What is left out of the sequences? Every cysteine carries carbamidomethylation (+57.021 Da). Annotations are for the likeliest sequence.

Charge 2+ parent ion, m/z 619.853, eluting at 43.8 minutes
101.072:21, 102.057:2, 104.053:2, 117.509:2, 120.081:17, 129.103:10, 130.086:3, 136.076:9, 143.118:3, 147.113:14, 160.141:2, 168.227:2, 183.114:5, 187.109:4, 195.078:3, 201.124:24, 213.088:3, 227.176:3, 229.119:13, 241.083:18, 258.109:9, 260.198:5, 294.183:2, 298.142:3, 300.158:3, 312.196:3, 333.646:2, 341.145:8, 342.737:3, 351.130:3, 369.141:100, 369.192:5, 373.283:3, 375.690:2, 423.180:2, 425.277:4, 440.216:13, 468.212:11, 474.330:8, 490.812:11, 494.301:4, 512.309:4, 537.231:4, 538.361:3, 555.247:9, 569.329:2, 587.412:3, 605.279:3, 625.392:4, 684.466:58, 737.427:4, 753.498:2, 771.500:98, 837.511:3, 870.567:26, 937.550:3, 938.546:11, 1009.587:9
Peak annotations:
  147.11 y1 +K
  260.20 y2 +L
  373.28 y3 +L
  474.33 y4 +T
  587.41 y5 +L
  684.47 y6 +P
  342.74 y6++
  771.50 y7 +S
  870.57 y8 +V
  241.08 b2 +(-17.03)-QE
  369.14 b3 +Q
  468.21 b4 +V
  555.25 b5 +S
  129.10 y1-H2O
  130.09 y1-NH3
  490.81 y9-H2O++
  351.13 b3-H2O
  537.23 b5-H2O
  213.09 a2
  341.15 a3
  440.22 a4
  187.11 internal VS
  227.18 internal LL
  258.11 internal EQ
  425.28 internal PLTL
  538.36 internal PLTLL
  101.07 immonium Q
  102.06 immonium E
Ranked matches:
1) (-17.03)-QEQVSPLTLLK (confidence 99%)
PTMs: cyclisation to pyroglutamate on the N-terminus; Intensity explained: 75%; Bonds covered: 9 of 10; Source protein: Alpha-2-antiplasmin (SERPINF2, P08697); Protein's organism: Homo sapiens; Observed mass: 1237.691 Da; Order not fixed by the main ion series: Q1-E2

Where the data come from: The sample was obtained from Homo sapiens. Sample conditions: material: saliva; clinical group: healthy. MS/MS fragmentation: HCD.